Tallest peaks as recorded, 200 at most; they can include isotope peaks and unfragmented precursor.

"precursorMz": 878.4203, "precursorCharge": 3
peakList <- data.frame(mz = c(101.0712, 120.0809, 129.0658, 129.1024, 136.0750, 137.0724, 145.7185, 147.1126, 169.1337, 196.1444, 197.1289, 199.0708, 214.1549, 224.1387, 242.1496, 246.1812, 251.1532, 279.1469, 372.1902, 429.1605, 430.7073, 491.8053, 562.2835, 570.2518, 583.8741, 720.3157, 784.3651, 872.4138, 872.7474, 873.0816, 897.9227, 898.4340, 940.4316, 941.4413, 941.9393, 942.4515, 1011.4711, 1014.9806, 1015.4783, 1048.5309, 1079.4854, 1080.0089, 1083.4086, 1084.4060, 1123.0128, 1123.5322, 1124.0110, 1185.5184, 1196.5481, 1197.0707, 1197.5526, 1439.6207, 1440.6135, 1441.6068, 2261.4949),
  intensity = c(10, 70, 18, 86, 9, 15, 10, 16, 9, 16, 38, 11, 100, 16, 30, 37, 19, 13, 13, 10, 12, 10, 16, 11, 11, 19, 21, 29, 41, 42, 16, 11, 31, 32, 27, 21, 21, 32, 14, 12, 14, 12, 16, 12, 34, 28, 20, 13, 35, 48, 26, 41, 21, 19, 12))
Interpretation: QIFSEFSGGIKPSEDAGGYTGSGDVK (confidence 99%)
Explained intensity: 70% | Cleavages seen: 13 of 25 | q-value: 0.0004 | Species: Physcomitrium patens | Neutral mass: 2632.239 Da | Order not shown by the fragments: Q1-I2, G8-I10, P12-D15, G17-T20, G21-D24
Peak labels:
- 147.1126: y(1)
- 246.1812: y(2)
- 562.2835: y(6)
- 940.4316: y(10)
- 1011.4711: y(11)
- 1439.6207: y(15)
- 720.3157: y(15)^2
- 784.3651: y(16)^2
- 897.9227: y(19)^2
- 941.4413: y(20)^2
- 1014.9806: y(21)^2
- 1079.4854: y(22)^2
- 1123.0128: y(23)^2
- 1196.5481: y(24)^2
- 242.1496: b(2)
- 129.1024: y(1)-18
- 224.1387: b(2)-18
- 372.1902: b(3)-17
- 1185.5184: b(24)-18^2
- 101.0712: a(1)
- 214.1549: a(2)
- 872.4138: parent-18^3
- 129.0658: int AG
- 429.1605: int PSED
- 120.0809: imm F
- 136.0750: imm Y
- 872.7474: parent-18^3 M+1
- 873.0816: parent-18^3 M+2
- 941.9393: y(20)^2 M+1
- 1015.4783: y(21)^2 M+1
- 1440.6135: y(15) M+1
- 1441.6068: y(15) M+2

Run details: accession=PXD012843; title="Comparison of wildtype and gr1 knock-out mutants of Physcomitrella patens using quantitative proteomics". The origin of the sample is Physcomitrium patens. Sample details: material: protonema; treatment: low light; mixed genotypes: wild type background (plastid roGFP2 sensor line) and gr1 knockout. Digestion of the proteins employed trypsin. Acquisition details: instrument Q Exactive, fragmentation HCD.